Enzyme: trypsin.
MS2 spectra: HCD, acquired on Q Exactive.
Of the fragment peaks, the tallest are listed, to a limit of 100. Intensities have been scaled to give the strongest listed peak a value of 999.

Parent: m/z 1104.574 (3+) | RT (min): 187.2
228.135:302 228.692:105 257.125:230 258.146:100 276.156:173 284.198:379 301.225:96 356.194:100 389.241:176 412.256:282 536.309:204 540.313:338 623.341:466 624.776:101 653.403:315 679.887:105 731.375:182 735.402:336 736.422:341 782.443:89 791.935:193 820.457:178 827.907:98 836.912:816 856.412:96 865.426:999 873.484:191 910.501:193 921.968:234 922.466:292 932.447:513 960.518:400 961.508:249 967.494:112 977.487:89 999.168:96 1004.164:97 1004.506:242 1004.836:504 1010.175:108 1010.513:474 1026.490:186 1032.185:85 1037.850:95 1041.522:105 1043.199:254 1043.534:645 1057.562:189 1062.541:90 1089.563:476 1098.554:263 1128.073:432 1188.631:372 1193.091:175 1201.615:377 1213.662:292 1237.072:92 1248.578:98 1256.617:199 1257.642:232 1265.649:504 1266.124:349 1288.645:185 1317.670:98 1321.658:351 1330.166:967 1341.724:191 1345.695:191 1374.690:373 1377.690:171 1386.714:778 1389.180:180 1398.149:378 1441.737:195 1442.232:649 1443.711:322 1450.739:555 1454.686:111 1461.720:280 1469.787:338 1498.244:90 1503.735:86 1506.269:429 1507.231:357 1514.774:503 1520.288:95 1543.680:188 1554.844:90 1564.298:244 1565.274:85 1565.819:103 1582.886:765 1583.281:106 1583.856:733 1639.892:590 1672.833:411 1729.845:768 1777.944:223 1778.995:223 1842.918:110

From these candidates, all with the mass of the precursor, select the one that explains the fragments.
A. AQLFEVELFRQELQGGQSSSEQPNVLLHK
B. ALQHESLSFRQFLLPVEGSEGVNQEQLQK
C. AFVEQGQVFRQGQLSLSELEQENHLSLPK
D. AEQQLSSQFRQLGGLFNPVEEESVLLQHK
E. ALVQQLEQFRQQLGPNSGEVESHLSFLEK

The answer is E, ALVQQLEQFRQQLGPNSGEVESHLSFLEK.

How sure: almost certain, 99%
Annotation:
ion	m/z
y2	276.156
y3	389.241
y4	536.309
y5	623.341
y6	736.422
y7	873.484
y8	960.518
y9	1089.563
y10	1188.631
y11	1317.670
y12	1374.690
y13	1461.720
y13(2+)	731.375
y15	1672.833
y15(2+)	836.912
y16	1729.845
y16(2+)	865.426
y17	1842.918
y17(2+)	921.968
y20(2+)	1128.073
y21(2+)	1201.615
y22(2+)	1265.649
y23(2+)	1330.166
y24(2+)	1386.714
y25(2+)	1450.739
y26(2+)	1514.774
y26(3+)	1010.175
y27(2+)	1564.298
y27(3+)	1043.199
b3	284.198
b4	412.256
b5	540.313
b6	653.403
b7	782.443
b8	910.501
b9	1057.562
b10	1213.662
b11	1341.724
b12	1469.787
b12(2+)	735.402
b13	1582.886
b13(2+)	791.935
b14	1639.892
b14(2+)	820.457
b19(2+)	1062.541
b23(2+)	1288.645
b28(2+)	1583.281
y2-18	258.146
y13-18	1443.711
y15-18(2+)	827.907
y16-18(2+)	856.412
y18-17(2+)	977.487
y19-17(2+)	1041.522
y21-17(2+)	1193.091
y22-18(2+)	1256.617
y23-17(2+)	1321.658
y24-18(2+)	1377.690
y25-18(2+)	1441.737
y25-17(2+)	1442.232
y26-17(2+)	1506.269
b13-17	1565.819
parent-18(3+)	1098.554
internal-VQ	228.135
internal-QQ	257.125
internal-VQQ	356.194
y17(2+)+i	922.466
y27(3+)+i	1043.534